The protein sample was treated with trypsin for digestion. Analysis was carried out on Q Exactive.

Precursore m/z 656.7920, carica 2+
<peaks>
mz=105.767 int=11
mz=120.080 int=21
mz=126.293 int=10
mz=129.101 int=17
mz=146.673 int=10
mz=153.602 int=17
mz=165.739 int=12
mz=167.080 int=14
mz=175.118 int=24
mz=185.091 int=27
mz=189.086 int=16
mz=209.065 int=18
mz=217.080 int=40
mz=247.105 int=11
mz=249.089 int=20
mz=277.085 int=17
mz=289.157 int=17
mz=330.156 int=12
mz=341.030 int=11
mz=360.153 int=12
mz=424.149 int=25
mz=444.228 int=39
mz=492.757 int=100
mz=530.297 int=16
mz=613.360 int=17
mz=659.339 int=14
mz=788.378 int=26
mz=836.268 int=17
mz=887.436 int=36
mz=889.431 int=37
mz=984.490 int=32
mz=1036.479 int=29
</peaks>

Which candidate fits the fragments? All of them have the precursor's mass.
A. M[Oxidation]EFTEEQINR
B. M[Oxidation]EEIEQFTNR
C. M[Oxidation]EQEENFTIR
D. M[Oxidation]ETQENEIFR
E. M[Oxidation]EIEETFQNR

A, M[Oxidation]EFTEEQINR. Matches among the b and y ions: 8 for A, 3 for B, 2 for C, 2 for D and 3 for E.

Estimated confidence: 0.99
What each peak is: y(1) +R at 175.118, y(2) +N at 289.157, y(4) +QI at 530.297, y(5) +E at 659.339, y(6) +E at 788.378, y(7) +T at 889.431, y(8) +F at 1036.479, b(2) +M[Oxidation]E at 277.085, b(3) +F at 424.149, b(3)-CH4SO at 360.153, a(2) at 249.089, Imm-F at 120.080